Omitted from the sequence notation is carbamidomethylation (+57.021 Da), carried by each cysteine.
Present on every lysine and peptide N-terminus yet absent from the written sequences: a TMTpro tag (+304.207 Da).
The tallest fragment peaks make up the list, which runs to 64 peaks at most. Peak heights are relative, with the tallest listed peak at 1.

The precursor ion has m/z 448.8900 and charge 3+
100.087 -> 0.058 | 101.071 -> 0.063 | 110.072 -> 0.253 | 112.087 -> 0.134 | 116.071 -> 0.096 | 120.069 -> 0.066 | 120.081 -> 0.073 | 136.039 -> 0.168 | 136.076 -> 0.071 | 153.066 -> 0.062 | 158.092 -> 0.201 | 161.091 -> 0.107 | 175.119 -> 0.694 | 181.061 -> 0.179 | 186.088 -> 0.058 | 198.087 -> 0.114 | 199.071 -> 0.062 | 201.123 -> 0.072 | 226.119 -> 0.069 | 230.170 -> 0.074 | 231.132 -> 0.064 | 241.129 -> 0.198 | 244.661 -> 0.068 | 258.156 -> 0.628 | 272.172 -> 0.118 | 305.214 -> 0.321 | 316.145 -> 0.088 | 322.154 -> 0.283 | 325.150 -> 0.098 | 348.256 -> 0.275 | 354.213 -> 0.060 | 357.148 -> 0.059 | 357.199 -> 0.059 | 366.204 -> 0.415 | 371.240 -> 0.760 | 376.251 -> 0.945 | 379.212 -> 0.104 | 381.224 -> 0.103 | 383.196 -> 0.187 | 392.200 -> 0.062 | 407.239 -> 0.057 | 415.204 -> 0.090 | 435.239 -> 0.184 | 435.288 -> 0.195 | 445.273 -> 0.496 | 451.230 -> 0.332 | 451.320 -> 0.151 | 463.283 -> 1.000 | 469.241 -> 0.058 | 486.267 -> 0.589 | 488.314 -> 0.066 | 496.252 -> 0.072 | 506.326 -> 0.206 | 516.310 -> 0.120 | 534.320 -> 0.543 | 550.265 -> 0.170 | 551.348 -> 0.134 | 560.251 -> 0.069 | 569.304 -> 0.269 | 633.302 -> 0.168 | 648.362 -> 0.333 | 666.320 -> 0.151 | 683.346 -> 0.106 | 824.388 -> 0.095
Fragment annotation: 112.09 immonium R-17, 153.07 y_2-17^2, 158.09 y_1-17, 175.12 y_1, 186.09 int(AN), 258.16 y_2-64, 305.21 tag ion, 322.15 y_2, 348.26 a_1, 371.24 y_3-64, 376.25 b_1, 435.24 y_3, 435.29 a_2, 445.27 b_2-18, 463.28 b_2, 486.27 y_4-64, 506.33 a_3, 516.31 b_3-18, 534.32 b_3, 550.27 y_4, 633.30 y_5-64, 648.36 b_4
Proposed sequence: ASANM(+15.99)DLM(+15.99)R
How sure: 99%
Mods: oxidation on M5 and oxidation on M8
Chemical formula: C47[13C]7H94N14[15N]2O19S2
Monoisotopic mass: 1343.6498 Da
Mass error: -1.2 ppm
Matched intensity: 63%
Protein: Cytosol aminopeptidase (LAP3, P28838)
Residues: 295-303
Order not shown by the fragments: none

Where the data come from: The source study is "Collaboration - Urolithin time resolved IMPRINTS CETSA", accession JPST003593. Source organism: Homo sapiens. Recorded for this sample: strain: HEK293; material: cells; fraction: 2. The proteins were cleaved with trypsin. Data were collected with HCD fragmentation on Q Exactive.